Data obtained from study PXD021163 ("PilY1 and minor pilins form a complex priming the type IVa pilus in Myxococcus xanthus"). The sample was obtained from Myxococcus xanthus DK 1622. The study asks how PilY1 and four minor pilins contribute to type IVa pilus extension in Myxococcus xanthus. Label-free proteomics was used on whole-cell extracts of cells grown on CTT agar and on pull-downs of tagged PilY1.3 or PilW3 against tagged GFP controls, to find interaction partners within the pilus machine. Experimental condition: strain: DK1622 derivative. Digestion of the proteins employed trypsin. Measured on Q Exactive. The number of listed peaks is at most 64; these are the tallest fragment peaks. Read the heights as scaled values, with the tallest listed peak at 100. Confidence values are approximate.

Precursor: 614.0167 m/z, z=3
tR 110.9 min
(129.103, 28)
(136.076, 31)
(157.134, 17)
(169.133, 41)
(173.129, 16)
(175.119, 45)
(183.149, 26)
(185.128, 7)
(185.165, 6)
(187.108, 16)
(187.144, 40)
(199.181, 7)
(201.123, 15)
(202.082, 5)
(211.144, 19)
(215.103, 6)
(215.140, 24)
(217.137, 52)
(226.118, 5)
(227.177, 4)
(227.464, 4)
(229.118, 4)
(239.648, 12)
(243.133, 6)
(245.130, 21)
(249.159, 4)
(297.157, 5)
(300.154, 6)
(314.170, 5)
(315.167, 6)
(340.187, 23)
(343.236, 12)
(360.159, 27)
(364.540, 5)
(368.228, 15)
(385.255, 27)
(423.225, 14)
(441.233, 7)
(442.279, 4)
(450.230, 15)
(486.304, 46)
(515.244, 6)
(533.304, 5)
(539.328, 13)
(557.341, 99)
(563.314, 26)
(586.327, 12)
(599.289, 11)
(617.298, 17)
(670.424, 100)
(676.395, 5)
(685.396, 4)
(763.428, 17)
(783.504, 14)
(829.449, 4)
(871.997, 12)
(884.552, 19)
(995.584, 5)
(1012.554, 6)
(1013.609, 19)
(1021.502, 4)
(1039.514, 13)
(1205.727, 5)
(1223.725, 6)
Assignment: IMDVGTPIETLLATPLR
ID confidence: probable, 90%
Other candidates: nothing close
Modified residues: none
Molecular formula: C82H142N20O25S
Share of listed intensity explained: 69%
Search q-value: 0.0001
Source protein: Glutamate dehydrogenase (gdhA, Q1D013)
Residues: 17-33
Observed mass: 1839.028 Da
Peaks accounted for: y1 (175.119), y3 (385.255), y4 (486.304), y5 (557.341), y6 (670.424), y7 (783.504), y8 (884.552), y9 (1013.609), y11 (1223.725), b2 (245.130), b3 (360.159), b6 (617.298), y3-NH3 (368.228), y5-H2O (539.328), y9-H2O (995.584), y11-H2O (1205.727), b6-H2O (599.289), b10-H2O (1039.514), a2 (217.137), int(LA-CO) (157.134), int(PI-CO) (183.149), int(LA) (185.128), int(DV-CO) (187.108), int(TL-CO) (187.144), int(LL-CO) (199.181), int(PI) (211.144), int(DV) (215.103), int(TL) (215.140), int(LL) (227.177), int(IE) (243.133), int(PIE) (340.187), int(TPIE) (441.233)